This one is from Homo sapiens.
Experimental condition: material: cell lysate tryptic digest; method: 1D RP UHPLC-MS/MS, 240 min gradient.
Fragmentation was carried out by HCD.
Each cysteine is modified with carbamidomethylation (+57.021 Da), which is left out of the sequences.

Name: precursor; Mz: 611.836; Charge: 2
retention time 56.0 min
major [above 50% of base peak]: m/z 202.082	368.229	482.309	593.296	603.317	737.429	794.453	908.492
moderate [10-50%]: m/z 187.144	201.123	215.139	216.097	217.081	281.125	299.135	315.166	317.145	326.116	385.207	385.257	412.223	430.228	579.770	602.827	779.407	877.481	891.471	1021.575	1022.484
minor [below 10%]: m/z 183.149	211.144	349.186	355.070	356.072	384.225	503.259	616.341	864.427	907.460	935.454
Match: SNINGPGTPRPL
ID confidence: 99%
Other candidates: none close
Formula: C52H87N17O17 | Theoretical neutral mass: 1221.6466 Da | Matched intensity: 56% | Measured neutral mass: 1221.657 Da | Stretches of unproven order: S1-N2, P6-T8, R10-L12
Explained peaks:
m/z 202.082: b(2)
m/z 211.144: y(2)-H2O
m/z 315.166: b(3)
m/z 368.229: y(3)-NH3
m/z 385.257: y(3)
m/z 482.309: y(4)
m/z 602.827: parent-H2O++
m/z 603.317: parent-NH3++
m/z 737.429: y(7)
m/z 794.453: y(8)
m/z 891.471: y(9)-NH3
m/z 908.492: y(9)
m/z 1021.575: y(10)